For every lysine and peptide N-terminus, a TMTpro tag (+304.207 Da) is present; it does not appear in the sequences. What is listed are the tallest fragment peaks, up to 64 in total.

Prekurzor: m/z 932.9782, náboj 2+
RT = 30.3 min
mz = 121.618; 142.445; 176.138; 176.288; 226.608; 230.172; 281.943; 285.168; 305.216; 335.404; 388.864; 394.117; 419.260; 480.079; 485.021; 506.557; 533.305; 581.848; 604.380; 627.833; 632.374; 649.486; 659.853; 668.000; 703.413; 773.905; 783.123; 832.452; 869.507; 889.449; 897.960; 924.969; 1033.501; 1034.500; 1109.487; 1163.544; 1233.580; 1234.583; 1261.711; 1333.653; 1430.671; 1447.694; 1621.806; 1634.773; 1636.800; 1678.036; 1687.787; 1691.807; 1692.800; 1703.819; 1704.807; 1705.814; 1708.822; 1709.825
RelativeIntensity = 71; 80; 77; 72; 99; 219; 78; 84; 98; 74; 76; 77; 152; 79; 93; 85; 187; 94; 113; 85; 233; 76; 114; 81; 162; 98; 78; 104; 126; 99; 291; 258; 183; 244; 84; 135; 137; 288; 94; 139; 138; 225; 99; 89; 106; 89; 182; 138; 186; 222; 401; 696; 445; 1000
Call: NNVAENQSRVETEA 90%
Modified residues: only the fixed ones
Monoisotopic mass: 1863.9247 Da
Precursor mass error: +9.2 ppm
Explained intensity: 15%
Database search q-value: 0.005
Organism: Mus musculus
Precursor neutral mass: 1863.942 Da
Order taken from the database: N6-A14
Assignments: b3 632.374, b2 533.305, y9 1033.501, b4 703.413, b1 419.260, y11 1233.580, a3 604.380, b5 832.452, intact tag 305.216

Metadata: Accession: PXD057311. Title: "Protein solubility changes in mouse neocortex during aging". Sample source (organism): Mus musculus. Experimental condition: run type: fraction series; material: neocortex; fraction: basic pH fraction 20. The enzyme used for digestion was trypsin. For these measurements the instrument was Orbitrap Exploris 480 and fragmentation was done by HCD.